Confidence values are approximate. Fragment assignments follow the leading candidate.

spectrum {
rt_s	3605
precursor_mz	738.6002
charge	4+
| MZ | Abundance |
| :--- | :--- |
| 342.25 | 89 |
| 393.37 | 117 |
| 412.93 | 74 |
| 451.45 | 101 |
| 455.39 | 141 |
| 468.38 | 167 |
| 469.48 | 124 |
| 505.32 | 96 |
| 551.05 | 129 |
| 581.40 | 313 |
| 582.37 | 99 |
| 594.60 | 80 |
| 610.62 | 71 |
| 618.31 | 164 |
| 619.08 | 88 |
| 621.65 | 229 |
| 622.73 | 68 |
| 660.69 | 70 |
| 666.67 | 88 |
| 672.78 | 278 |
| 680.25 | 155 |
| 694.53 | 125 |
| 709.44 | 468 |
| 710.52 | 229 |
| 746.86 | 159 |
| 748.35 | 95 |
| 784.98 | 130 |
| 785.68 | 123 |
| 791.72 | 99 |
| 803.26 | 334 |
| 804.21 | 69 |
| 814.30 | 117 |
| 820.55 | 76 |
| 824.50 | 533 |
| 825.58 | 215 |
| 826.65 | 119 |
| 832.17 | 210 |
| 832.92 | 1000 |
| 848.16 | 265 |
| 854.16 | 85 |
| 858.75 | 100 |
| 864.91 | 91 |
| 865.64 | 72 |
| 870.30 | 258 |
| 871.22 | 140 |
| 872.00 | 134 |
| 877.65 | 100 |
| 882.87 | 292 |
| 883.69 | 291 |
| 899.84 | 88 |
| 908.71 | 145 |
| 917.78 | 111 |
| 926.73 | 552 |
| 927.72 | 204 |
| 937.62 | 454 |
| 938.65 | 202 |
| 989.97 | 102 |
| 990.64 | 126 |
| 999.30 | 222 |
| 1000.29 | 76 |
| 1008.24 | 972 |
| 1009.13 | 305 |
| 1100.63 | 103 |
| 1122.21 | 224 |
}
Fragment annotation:
y3 +AFR: 393.37
y14(2+): 803.26
y16(2+) +SC[Carbamidomethyl]: 926.73
y17(2+) +Y: 1008.24
b1 +[iTRAQ8plex]-Y: 468.38
b3 +IQ: 709.44
b4 +D: 824.50
b4(2+): 412.93
b5 +I: 937.62
b6 +Y: 1100.63
b7(2+) +S: 594.60
y5 or b2: 581.40
b4 iso1: 825.58
b5 iso1: 938.65
Best match: [iTRAQ8plex]-YIQDIYSC[Carbamidomethyl]GETVEHLEESTAFR
Match confidence: highly likely, 90%
Modifications: an iTRAQ 8-plex tag on the N-terminus and carbamidomethylation on C8
Molecular formula: C122[13C]7H195N32[15N]O44S
Monoisotopic mass: 2950.3962 Da
Precursor mass error: -8.3 ppm
Explained intensity: 37%
Backbone bonds with an ion: 8 of 21
From protein: Cell division cycle 23 (Cdc23, A0A8I6AB31)
Location: 493-514
Precursor neutral mass: 2950.372 Da
Order taken from the database: I2-Q3, G9-T19, A20-R22

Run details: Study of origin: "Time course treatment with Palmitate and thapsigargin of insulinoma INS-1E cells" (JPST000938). The sample analysed here came from Rattus rattus. Sample details: material: INS-1E insulinoma cells; strain: INS-1E. Peptides were produced with trypsin as the protease. Instrument = LTQ Orbitrap Velos; fragmentation = CID. Fragment m/z values are accurate only to about 0.5.